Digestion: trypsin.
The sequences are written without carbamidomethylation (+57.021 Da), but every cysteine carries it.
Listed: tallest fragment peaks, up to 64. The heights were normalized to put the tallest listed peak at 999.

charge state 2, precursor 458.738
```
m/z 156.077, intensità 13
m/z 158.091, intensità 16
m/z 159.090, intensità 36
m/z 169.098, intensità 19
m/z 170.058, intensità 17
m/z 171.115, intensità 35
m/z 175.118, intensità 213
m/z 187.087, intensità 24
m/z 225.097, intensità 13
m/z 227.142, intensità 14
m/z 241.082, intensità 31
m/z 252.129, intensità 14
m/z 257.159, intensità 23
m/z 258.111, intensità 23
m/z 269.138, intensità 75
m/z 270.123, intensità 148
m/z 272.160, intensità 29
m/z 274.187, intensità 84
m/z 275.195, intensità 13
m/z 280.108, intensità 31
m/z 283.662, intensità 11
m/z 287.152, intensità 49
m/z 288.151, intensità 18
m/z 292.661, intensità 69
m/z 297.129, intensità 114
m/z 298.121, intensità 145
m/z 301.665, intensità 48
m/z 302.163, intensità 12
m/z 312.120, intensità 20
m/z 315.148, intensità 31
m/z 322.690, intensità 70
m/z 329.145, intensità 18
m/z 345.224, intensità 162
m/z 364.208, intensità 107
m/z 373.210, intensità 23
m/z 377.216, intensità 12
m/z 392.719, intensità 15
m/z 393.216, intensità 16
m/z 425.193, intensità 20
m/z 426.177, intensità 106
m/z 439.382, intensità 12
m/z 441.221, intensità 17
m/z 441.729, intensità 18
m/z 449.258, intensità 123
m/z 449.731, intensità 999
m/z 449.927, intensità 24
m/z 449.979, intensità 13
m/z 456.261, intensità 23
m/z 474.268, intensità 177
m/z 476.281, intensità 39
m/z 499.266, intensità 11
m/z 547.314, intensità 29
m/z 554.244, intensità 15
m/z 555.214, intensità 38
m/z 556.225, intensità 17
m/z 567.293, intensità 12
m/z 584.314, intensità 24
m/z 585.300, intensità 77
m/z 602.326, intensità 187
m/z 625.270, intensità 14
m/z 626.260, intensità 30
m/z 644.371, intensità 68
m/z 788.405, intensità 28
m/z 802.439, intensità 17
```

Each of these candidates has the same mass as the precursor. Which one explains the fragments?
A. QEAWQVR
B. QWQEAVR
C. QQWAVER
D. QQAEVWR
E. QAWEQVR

The answer is B, QWQEAVR. Matching b and y ions: 5 for A, 8 for B, 3 for C, 2 for D and 3 for E.

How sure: 99%
Peak labels: 158.091 [y1-NH3], 159.090 [imm(W)], 171.115 [int AV], 175.118 [y1], 257.159 [y2-NH3], 258.111 [int QE], 274.187 [y2], 287.152 [a2], 292.661 [y5-H2O²⁺], 298.121 [b2-NH3], 301.665 [y5²⁺], 315.148 [b2], 329.145 [int QEA], 345.224 [y3], 425.193 [b3-H2O], 426.177 [b3-NH3], 449.731 [precursor-H2O²⁺], 456.261 [y4-H2O], 474.268 [y4], 554.244 [b4-H2O], 555.214 [b4-NH3], 584.314 [y5-H2O], 585.300 [y5-NH3], 602.326 [y5], 625.270 [b5-H2O], 626.260 [b5-NH3], 788.405 [y6]